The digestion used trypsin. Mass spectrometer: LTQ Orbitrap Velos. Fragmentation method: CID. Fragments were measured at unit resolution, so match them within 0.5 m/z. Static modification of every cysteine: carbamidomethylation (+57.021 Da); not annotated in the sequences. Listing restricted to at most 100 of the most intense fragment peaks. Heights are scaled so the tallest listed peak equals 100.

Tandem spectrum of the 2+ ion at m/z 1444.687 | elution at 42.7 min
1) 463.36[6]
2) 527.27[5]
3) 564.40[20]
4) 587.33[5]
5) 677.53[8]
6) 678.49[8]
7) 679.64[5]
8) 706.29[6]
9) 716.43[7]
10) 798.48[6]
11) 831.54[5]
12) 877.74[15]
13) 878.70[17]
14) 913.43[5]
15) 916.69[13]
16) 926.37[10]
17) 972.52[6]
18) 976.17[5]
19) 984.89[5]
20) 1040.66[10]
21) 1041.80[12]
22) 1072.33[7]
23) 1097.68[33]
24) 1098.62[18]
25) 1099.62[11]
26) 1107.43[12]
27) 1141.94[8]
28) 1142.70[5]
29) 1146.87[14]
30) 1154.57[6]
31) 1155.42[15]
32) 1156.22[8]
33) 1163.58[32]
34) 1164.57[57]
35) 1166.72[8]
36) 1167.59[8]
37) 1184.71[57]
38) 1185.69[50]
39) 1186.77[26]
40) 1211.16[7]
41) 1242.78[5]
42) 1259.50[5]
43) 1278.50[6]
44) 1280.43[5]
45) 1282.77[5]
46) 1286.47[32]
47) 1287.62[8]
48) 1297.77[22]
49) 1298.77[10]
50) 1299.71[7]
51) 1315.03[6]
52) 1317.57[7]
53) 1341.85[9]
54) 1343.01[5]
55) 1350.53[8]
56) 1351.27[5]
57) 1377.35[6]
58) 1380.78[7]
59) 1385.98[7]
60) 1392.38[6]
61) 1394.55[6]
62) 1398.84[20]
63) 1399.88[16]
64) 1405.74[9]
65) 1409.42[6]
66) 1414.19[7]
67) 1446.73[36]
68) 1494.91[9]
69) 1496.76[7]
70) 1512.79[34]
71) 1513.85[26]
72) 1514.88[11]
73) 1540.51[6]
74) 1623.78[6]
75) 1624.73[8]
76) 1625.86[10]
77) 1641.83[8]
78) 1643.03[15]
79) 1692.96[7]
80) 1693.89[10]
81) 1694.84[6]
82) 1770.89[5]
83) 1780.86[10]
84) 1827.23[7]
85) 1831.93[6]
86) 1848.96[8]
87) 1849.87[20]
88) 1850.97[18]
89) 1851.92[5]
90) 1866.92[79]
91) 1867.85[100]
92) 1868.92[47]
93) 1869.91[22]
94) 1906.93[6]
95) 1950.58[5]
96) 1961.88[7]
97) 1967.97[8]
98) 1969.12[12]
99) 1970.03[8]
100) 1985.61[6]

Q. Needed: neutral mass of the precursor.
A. From (m/z − 1.00728) × 2 we get 2887.359 Da.

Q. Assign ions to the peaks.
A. y3+ +CKR at 463.36; y4+ +T at 564.40; y5+ +L at 677.53; y7+ +SL at 877.74; y8+ +Y at 1040.66; y9+ +G at 1097.68; y10+ +S at 1184.71; y11+ +I at 1297.77; y12+ +T at 1398.84; y13+ +N at 1512.79; y14+ +E at 1641.83; y16+ +PQ at 1866.92; y17+ +T at 1967.97; y21++ at 1163.58; y23++ +GT at 1242.78; y24++ +S at 1286.47; b19+ at 1848.96; y10-H2O+ at 1166.72; y10-NH3+ at 1167.59; y12-H2O+ at 1380.78; y13-H2O+ at 1494.91; y25-H2O++ at 1341.85; b19-NH3+ at 1831.93; y9+ isotope at 1098.62; y10+ isotope at 1185.69; y11+ isotope at 1298.77; y12+ isotope at 1399.88; y13+ isotope at 1513.85; y16+ isotope at 1867.85; y17+ isotope at 1969.12

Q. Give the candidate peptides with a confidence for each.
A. TSESGTPSSSTPQENTISGYSLLTCKR
Confidence: 0.99

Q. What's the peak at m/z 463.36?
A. m/z 463.36 is assigned as y3+, that is, the last 3 residues (CKR), charge 1+.

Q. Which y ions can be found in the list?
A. y3, y4, y5, y7, y8, y9, y10, y11, y12, y13, y14, y16, y17, y21, y23 and y24.

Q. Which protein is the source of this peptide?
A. Plasma kallikrein (KLKB1, P03952), residues 260 to 286.

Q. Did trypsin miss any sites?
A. n = 1; after K26.